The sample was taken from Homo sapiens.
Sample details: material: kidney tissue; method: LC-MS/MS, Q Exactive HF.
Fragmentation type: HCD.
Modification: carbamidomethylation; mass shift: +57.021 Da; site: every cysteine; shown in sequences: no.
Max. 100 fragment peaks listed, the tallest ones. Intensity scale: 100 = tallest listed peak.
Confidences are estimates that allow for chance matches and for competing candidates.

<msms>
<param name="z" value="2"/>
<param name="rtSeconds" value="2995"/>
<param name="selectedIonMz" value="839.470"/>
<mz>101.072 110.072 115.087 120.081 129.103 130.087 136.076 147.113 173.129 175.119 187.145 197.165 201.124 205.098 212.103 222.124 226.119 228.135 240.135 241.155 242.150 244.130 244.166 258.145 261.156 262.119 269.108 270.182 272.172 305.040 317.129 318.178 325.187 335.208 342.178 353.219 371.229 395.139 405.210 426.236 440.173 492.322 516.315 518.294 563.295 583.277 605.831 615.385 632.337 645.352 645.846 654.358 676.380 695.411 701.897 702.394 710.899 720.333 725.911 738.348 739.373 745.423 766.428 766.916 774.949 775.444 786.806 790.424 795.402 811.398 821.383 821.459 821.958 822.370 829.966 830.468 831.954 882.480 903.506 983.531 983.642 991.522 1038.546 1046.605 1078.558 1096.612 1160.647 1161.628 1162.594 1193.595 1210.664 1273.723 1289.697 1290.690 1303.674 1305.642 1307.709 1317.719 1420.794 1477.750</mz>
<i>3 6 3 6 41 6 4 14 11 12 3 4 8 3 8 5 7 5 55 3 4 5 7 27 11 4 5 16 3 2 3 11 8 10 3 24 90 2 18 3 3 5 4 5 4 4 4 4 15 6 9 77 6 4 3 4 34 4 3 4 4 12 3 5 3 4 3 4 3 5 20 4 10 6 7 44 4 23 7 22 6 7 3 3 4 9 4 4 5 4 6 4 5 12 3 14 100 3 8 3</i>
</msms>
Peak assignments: y12 at 1307.709, b3 at 371.229, y12++ at 654.358, b2-H2O at 240.135, prec-H2O++ at 830.468, y1-H2O at 129.103, y13++ at 710.899, b2 at 258.145, b3-H2O at 353.219, y8 at 882.480, y9 at 983.531, y4 at 405.210, y6 at 632.337, y1 at 147.113, y12-NH3 at 1290.690, y7 at 745.423, y3 at 318.178, int(LS-CO) at 173.129, y2 at 261.156, y12-NH3++ at 645.846, y10 at 1096.612, int(LS) at 201.124, int(PN) at 212.103, y13 at 1420.794, int(LPN) at 325.187, y12-H2O++ at 645.352, y11 at 1210.664, int(PNLTHL) at 676.380, H immonium at 110.072, y1-NH3 at 130.087, y2-NH3 at 244.130, y5 at 518.294, y12-H2O at 1289.697, int(NL) at 228.135, b10 at 1160.647, y11++ at 605.831, b11 at 1273.723, y14++ isotope at 775.444, y13-NH3++ at 702.394, b6 at 695.411, int(PNLTH) at 563.295, y14++ at 774.949, y13-H2O++ at 701.897, int(PNLT) at 426.236, b9 at 1046.605
Peptide call: EKLPNLTHLNLSGNK
Reliability: confident
Runners-up: -
Modifications: none
Chemical formula: C73H124N22O23
Intensity explained: 73%
Cleavages seen: 14 of 14
Species: Homo sapiens
Measured neutral mass: 1676.925 Da